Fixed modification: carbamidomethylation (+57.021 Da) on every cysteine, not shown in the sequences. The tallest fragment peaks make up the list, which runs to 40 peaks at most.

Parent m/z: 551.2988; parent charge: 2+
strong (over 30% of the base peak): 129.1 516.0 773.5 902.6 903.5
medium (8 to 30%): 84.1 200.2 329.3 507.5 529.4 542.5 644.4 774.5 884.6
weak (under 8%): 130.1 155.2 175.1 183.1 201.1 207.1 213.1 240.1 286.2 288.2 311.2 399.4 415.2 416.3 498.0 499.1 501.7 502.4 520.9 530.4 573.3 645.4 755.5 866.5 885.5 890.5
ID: AKEEDLQLR
Posterior probability: 99%
PTMs: none | Elemental formula: C46H80N14O17 | Calculated mass: 1100.5826 Da | Explained intensity: 68% | Protein match: Uncharacterized protein (TGME49_258090, S8GBZ2) | Position in protein: 462-470 | Taxon: Toxoplasma gondii | Order not fixed by the main ion series: none
Interpreted peaks: 175.1 [y1], 183.1 [b2-NH3], 200.2 [b2], 288.2 [y2], 311.2 [b3-H2O], 329.3 [b3], 399.4 [y3-NH3], 416.3 [y3], 516.0 [y8++], 529.4 [y4], 530.4 [y4 iso1], 542.5 [parent-H2O++], 573.3 [b5], 644.4 [y5], 645.4 [y5 iso1], 755.5 [y6-H2O], 773.5 [y6], 774.5 [y6 iso1], 884.6 [y7-H2O], 902.6 [y7], 903.5 [y7 iso1]

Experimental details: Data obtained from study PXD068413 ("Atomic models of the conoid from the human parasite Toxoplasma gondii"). This one is from Toxoplasma gondii. For digestion, trypsin was used. Which instrument? Orbitrap Eclipse. Low-resolution MS/MS; allow 0.5 m/z on fragment masses.